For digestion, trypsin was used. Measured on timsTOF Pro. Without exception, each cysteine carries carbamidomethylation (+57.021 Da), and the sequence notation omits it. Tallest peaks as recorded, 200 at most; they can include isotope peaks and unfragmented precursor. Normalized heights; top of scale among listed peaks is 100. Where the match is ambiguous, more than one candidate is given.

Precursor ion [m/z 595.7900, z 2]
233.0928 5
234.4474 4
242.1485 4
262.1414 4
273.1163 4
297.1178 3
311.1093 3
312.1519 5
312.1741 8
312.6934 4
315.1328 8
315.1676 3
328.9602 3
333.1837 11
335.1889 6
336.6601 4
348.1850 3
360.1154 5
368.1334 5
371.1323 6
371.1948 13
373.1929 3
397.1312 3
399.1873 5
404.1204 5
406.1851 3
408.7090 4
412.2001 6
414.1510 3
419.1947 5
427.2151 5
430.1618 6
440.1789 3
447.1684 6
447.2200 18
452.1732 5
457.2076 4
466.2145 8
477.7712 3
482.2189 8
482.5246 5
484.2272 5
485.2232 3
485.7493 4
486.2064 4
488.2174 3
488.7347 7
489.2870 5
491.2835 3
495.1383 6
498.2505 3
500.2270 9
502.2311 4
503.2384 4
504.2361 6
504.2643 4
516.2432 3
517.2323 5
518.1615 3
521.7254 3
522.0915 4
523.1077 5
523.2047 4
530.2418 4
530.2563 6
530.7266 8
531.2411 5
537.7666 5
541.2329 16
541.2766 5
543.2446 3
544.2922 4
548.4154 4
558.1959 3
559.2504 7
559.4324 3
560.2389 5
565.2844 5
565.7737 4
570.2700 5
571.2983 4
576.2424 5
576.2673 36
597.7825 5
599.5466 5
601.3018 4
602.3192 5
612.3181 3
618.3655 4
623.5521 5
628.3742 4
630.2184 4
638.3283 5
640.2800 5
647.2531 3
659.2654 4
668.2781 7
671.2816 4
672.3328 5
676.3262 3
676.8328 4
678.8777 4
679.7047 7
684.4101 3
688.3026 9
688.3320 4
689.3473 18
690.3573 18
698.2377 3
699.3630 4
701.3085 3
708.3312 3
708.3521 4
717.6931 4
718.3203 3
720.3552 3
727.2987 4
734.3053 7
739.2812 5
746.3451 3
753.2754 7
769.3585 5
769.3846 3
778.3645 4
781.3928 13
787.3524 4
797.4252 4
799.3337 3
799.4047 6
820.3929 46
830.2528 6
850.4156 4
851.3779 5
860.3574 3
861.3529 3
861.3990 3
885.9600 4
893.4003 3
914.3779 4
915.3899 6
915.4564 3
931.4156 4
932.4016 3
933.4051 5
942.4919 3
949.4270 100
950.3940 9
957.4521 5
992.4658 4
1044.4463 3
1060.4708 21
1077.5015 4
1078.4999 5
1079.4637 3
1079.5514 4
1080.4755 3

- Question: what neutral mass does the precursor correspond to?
  Taking the proton mass 1.00728 off the m/z and then multiplying by 2 gives 1189.565 Da.

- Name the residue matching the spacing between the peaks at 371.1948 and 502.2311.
  For a gap of 131.0363, the match is methionine (M), with residue mass 131.0405.

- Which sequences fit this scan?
  IQEMIENADK
Confidence in the match: 99%

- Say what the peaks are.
  242.15: b2
262.14: y2
297.12: int(ENA-H2O)
315.13: int(ENA)
315.17: y3-H2O
333.18: y3
336.66: y6-NH3²⁺
371.19: b3
430.16: int(ENAD)
447.22: y4
466.21: y8-H2O²⁺
484.23: b4-H2O
488.22: int(MIEN)
502.23: b4
530.24: y9-H2O²⁺
530.73: y9-NH3²⁺
576.27: y5
672.33: y6-NH3
689.35: y6
820.39: y7
931.42: y8-H2O
932.40: y8-NH3
949.43: y8
1060.47: y9-NH3
1077.50: y9
1078.50: y9 M+1

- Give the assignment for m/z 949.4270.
  What appears at m/z 949.4270 is y8, namely the last 8 residues (EMIENADK), charge 1+.

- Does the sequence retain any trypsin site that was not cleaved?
  The peptide contains none.

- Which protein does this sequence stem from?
  Ribosome-associated molecular chaperone sks2 (sks2, Q10284), residues 518 to 527.